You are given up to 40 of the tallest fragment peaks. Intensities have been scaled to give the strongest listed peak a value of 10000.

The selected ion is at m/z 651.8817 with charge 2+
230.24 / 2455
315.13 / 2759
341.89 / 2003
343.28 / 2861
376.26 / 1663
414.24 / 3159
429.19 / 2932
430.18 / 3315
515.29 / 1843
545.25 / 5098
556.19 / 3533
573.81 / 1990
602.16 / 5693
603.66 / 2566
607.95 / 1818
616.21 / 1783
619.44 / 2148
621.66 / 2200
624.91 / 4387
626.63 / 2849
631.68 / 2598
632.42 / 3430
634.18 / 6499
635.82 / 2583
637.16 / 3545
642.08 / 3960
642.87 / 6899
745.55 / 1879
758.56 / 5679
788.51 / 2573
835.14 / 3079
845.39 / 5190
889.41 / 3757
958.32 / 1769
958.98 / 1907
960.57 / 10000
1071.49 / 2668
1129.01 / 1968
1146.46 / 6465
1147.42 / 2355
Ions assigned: 315.13 (a1), 343.28 (b1), 414.24 (b2), 515.29 (y5), 545.25 (b3), 602.16 (b4), 642.87 (precursor-H2O++), 758.56 (y7), 788.51 (b5), 845.39 (b6), 889.41 (y8), 958.32 (b7), 960.57 (y9), 1071.49 (b8)
Possible sequences:
1. (tmt)-LAMGWGLLGR [99%]
PTMs: a TMT 6/10/11-plex tag on the N-terminus | Formula: C57[13C]4H100N15[15N]O13S | Mass error: +0.6 ppm | Share of listed intensity explained: 44% | Bonds covered: 8 of 9 | Protein: Neutrophil elastase (ELANE, P08246) | Precursor neutral mass: 1301.749 Da | Order not shown by the fragments: G9-R10

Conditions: The sample under study is from Homo sapiens. enzyme=trypsin. Spectra were acquired by CID fragmentation; the instrument was Orbitrap Fusion Lumos. Fragment masses are of low resolution, good to about 0.5 m/z.